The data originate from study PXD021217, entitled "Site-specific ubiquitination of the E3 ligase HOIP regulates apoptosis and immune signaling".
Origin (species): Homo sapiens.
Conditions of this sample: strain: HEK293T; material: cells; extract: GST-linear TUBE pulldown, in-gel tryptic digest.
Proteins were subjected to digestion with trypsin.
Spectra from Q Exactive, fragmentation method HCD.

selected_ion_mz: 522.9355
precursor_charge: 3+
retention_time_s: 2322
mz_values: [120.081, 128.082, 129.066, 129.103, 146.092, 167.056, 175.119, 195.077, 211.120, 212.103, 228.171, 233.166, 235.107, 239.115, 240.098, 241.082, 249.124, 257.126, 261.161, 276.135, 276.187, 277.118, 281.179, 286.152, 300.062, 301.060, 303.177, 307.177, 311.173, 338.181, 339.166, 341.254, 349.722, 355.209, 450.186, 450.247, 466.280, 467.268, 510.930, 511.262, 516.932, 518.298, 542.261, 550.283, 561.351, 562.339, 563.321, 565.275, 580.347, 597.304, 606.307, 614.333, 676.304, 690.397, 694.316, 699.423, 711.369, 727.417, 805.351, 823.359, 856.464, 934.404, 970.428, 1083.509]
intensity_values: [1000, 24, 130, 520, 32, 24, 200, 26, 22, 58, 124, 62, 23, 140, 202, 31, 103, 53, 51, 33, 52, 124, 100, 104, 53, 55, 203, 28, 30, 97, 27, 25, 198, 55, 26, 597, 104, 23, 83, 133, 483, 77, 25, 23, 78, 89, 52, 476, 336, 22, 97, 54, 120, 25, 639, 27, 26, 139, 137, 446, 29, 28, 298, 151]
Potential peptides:
#1 QQVKIFEEDFQR (confident)
Monoisotopic mass: 1565.7838 Da
Mass error: +0.6 ppm
Backbone bonds with an ion: 10 of 11
Protein: TNFAIP3-interacting protein 1 (TNIP1, Q15025)
Position in protein: 464-475
Organism: Homo sapiens
Assigned peaks: 120.081 = imm F, 694.316 = y5+, 450.247 = y3+, 516.932 = precursor-H2O+++, 565.275 = y4+, 823.359 = y6+, 580.347 = b5-NH3+, 970.428 = y7+, 303.177 = y2+, 240.098 = b2-NH3+, 175.119 = y1+, 1083.509 = y8+, 239.115 = b2-H2O+, 727.417 = b6-NH3+, 805.351 = y6-H2O+, 277.118 = int(FE), 228.171 = int(VK), 676.304 = y5-H2O+, 286.152 = y2-NH3+, 466.280 = b4-H2O+, 249.124 = int(FE-CO), 606.307 = y9++, 338.181 = b3-H2O+, 518.298 = int(KIFE), 233.166 = int(IF-CO), 257.126 = b2+, 261.161 = int(IF), 276.135 = int(FQ), 856.464 = b7-NH3+, 339.166 = b3-NH3+, 542.261 = y8++, 341.254 = int(VKI), 597.304 = y9-H2O++